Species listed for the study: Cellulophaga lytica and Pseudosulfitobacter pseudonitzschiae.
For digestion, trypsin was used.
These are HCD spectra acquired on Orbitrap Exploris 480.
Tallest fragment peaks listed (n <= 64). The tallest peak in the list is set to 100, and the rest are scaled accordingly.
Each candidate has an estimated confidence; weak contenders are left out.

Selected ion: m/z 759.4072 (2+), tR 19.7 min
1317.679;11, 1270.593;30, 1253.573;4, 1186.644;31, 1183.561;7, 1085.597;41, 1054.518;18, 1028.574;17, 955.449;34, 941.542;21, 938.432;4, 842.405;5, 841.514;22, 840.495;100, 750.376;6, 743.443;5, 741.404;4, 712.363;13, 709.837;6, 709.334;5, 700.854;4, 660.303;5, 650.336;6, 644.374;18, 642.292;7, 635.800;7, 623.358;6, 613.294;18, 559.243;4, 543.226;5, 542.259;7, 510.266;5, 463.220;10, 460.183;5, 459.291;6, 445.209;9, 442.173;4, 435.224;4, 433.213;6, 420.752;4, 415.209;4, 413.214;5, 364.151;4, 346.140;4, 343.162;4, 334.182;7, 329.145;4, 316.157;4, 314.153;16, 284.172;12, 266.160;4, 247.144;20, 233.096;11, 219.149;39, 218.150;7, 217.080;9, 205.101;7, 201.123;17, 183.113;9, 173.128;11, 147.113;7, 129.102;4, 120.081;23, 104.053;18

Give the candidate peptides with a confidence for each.
* VTMTGSTPVGQQIAK [0.99]

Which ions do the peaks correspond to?
ion	m/z
y(8)	840.495
y(11)	1085.597
y(12)	1186.644
y(9)	941.542
y(6)	644.374
imm. M	104.053
y(10)	1028.574
b(2)	201.123
b(3)-18	314.153
int. TM	233.096
y(13)	1317.679
a(2)	173.128
b(2)-18	183.113
y(2)	218.150
int. TM-28	205.101
y(1)	147.113
b(4)	433.213
y(4)	459.291
y(13)-18^2	650.336
b(7)-18	660.303
y(7)	743.443
int. PVGQQ	510.266
int. VGQQ	413.214
y(8)^2	420.752
int. GSTP	343.162
y(1)-18	129.102

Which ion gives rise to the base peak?
At m/z 840.495: y(8), corresponding to the last 8 residues (PVGQQIAK), charge 1+.